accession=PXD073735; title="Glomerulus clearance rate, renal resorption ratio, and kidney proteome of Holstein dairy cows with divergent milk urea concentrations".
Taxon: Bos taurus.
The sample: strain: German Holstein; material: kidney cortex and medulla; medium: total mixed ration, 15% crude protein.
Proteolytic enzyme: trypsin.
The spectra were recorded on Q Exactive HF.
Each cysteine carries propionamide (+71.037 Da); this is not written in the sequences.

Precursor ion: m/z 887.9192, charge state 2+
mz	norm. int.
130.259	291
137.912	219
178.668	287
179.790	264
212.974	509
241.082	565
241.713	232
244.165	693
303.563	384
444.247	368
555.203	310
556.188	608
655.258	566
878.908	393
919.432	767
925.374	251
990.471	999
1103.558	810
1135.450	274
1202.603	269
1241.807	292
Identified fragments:
y_2 +PK	244.17
y_4 +AE	444.25
y_9	919.43
y_10 +A	990.47
y_11 +L	1103.56
b_2-NH3	241.08
b_5-H2O	555.20
b_5-NH3	556.19
b_6-NH3	655.26
precursor-H2O^2	878.91
Proposed peptide: QEEADVLASSVSDAEPK (0.90)
Chemical formula: C73H119N19O32; Theoretical neutral mass: 1773.8269 Da; Share of listed intensity explained: 65%; Bond coverage: 5 of 16; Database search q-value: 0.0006; Species: Bos taurus; Order not shown by the fragments: Q1-V6, S9-D13, A14-E15, P16-K17